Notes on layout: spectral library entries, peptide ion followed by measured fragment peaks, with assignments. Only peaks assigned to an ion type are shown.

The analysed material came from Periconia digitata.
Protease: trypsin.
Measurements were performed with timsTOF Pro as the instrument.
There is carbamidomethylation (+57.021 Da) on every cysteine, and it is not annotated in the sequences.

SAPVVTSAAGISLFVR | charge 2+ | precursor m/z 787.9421
256.125 3 b3
296.195 3 PVV internal
355.195 3 b4
421.262 5 y3
426.266 2 a5
436.246 2 b5-H2O
454.261 4 b5
534.332 2 y4
537.302 6 b6-H2O
555.308 5 b6
561.315 1 y11++
621.374 6 y5
624.330 5 b7-H2O
699.900 2 y14-H2O++
713.380 7 b8
734.454 5 y6
766.405 5 b9-H2O
779.438 3 prec-NH3++
784.415 3 b9
791.468 24 y7
862.509 33 y8
933.547 8 y9
954.519 8 b11
1020.578 16 y10
1121.632 26 y11
1220.694 8 y12
1416.804 100 y14
Match confidence: firm, 99%

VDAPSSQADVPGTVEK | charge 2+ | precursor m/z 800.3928
215.099 3 b2
612.335 4 y6-H2O
630.340 45 y6
648.819 3 y13-H2O++
667.289 2 b7-H2O
685.319 9 b7
693.341 13 y14++
791.370 7 prec-H2O++
844.434 10 y8
871.376 4 b9
915.471 7 y9
952.433 3 b10-H2O
970.430 8 b10
1043.546 2 y10
1067.518 5 b11
1130.559 4 y11
1131.562 4 y11 iso1
1314.651 100 y13
Match confidence: firm, 99%

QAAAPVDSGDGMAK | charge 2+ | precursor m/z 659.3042
271.140 3 b3
324.162 3 b4-H2O
342.173 6 b4
406.209 2 y4
422.202 1 b5-NH3
521.273 3 b6-NH3
571.231 2 PVDSGD internal
578.260 1 y6
635.310 2 b7-H2O
665.282 5 y7
780.313 16 y8
879.377 4 y9
894.383 1 b10-H2O
958.430 3 y10-H2O
976.434 100 y10
1047.473 23 y11
1118.508 18 y12
1189.546 3 y13
1317.593 46 prec
Match confidence: firm, 99%